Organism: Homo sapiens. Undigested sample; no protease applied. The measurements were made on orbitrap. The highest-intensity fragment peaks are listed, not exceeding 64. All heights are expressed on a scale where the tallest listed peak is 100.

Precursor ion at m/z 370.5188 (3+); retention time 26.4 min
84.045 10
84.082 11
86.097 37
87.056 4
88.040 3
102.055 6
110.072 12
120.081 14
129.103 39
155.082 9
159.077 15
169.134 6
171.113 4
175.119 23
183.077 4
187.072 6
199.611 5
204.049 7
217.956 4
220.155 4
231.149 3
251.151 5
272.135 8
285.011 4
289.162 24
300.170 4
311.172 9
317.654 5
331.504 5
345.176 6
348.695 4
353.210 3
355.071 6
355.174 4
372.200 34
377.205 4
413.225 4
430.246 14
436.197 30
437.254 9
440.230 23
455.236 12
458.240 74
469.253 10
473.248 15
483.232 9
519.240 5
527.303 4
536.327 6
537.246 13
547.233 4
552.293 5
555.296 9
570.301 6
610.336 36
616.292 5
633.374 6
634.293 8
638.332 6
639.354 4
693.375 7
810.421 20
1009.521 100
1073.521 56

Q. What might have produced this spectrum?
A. EAKFPTM[Oxidation]NR
Confidence in the match: 99%

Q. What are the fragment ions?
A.
84.045,E-H2O immonium
84.082,K-NH3 immonium
87.056,N immonium
102.055,a1
120.081,F immonium
175.119,y1
183.077,b2-H2O
272.135,y2-NH3
289.162,y2
311.172,b3-H2O
317.654,y5^2
372.200,y3-CH4SO
436.197,y3
455.236,y7^2
458.240,b4-H2O
473.248,y4-CH4SO
519.240,y4-H2O
537.246,y4
555.296,b5-H2O
570.301,y5-CH4SO
616.292,y5-H2O
634.293,y5

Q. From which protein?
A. Protein kinase C delta type (PRKCD, Q05655), residues 136 to 144.

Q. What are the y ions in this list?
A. y1, y2, y3, y4, y5 and y7.